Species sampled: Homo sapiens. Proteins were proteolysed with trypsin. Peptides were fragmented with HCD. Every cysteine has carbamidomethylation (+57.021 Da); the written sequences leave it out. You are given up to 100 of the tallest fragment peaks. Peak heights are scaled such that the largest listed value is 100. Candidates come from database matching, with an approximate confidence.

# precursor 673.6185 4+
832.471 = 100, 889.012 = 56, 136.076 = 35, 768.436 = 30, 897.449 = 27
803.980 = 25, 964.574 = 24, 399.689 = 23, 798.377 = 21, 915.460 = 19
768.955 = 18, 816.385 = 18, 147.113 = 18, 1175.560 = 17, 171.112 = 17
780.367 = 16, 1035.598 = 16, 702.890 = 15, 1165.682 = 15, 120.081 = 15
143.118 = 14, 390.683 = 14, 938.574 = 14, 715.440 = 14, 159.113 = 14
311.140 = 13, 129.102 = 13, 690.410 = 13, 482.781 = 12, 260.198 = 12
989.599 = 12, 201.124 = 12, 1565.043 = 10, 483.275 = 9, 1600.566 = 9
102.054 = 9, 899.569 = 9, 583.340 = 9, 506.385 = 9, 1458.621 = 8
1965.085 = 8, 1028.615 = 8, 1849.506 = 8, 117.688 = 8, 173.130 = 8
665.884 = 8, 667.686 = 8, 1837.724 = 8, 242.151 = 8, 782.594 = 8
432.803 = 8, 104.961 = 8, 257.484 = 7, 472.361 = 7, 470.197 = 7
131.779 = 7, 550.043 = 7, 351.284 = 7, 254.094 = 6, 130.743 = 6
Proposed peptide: (+42.01)-SKDDQVTVIGAGVTLHEALAAAELLK 90%
Modified residues: acetylation on the N-terminus; Calculated monoisotopic mass: 2690.4491 Da; Bonds covered: 12 of 25; Protein's organism: Homo sapiens
Interpreted peaks: 102.054 (a1), 129.102 (y1-18), 147.113 (y1), 173.130 (internal-VT-28), 201.124 (internal-VT), 242.151 (internal-IGA), 260.198 (y2), 399.689 (b7-18^2), 470.197 (b4-18), 583.340 (y11^2), 690.410 (y13^2), 715.440 (y7), 768.436 (y15^2), 798.377 (b7-18), 803.980 (y16^2), 816.385 (b7), 832.471 (y17^2), 889.012 (y18^2), 897.449 (b8-18), 899.569 (y9), 915.460 (b8), 938.574 (y19^2), 1028.615 (y10), 1165.682 (y11)